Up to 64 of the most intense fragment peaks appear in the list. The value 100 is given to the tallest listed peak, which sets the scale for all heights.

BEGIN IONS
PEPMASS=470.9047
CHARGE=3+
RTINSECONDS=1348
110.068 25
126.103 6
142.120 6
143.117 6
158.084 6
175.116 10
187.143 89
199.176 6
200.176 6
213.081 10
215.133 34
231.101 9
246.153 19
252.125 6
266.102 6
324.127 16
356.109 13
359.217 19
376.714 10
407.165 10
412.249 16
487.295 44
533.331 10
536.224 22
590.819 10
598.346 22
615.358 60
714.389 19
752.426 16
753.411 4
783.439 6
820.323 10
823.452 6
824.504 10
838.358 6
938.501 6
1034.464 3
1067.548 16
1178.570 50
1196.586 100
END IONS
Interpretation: TLEEDAHQQIAR
Reliability: very high
Modifications: none
Elemental formula: C58H95N19O22
Calculated mass: 1409.6899 Da
Explained intensity: 67%
Bonds covered: 9 of 11
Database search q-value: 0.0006
Measured neutral mass: 1409.692 Da
Order not shown by the fragments: T1-L2, Q9-I10
Annotated peaks:
1196.59	y_10
187.14	a_2
615.36	y_5
1178.57	y_10-H2O
487.30	y_4
215.13	b_2
598.35	y_5-NH3
246.15	y_2
752.43	y_6
1067.55	y_9
324.13	DAH internal
175.12	y_1
376.71	y_6²⁺
938.50	y_8
823.45	y_7
1034.46	b_9-H2O

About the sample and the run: Proteolytic enzyme: trypsin.